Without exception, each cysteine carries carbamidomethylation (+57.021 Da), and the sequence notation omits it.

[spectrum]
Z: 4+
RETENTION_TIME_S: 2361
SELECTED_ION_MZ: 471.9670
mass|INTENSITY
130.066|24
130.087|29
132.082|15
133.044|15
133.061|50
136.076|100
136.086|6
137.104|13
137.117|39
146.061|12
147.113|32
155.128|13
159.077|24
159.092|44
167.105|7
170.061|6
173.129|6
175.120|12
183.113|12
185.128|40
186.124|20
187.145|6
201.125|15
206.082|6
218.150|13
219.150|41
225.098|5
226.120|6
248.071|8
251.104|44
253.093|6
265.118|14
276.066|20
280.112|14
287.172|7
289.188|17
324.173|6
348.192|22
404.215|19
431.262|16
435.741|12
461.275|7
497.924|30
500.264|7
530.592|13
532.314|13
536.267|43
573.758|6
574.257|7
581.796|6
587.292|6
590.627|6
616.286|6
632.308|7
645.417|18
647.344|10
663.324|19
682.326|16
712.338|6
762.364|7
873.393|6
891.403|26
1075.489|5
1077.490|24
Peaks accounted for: y1 +K (147.113) | y2 +A (218.150) | y3 +A (289.188) | y4 +D (404.215) | y5 +K (532.314) | y6 +D (647.344) | y6^2 (324.173) | y7 +D (762.364) | y8 +E (891.403) | y9 +W (1077.490) | y12^2 +TGK (682.326) | b2 +DC (276.066) | y1-17 (130.087) | y2-17 (201.125) | y8-18 (873.393) | a2 (248.071) | internal TGK (287.172) | internal FVT (348.192) | imm C(cam) (133.044) | imm W (159.092)
Suggested sequence: DCFVTGKWEDDKDAAK
Assignment confidence: 99%
Chemical formula: C81H121N21O29S | Calculated mass: 1883.8360 Da | Precursor mass error: +1.5 ppm | Matched intensity: 31% | Bonds covered: 11 of 15 | Protein match: Ribosome biogenesis protein BMS1 homolog (BMS1, Q14692) | Protein positions: 756-771 | Protein's organism: Homo sapiens | Precursor neutral mass: 1883.839 Da | Residues whose order the peaks leave open: D1-C2, F3-V4, T5-K7

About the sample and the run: Sample from Homo sapiens. Sample conditions: material: cultured colon cancer cells; method: Q Exactive LC-MS/MS. Proteolysis was carried out with trypsin. The fragments were produced by HCD.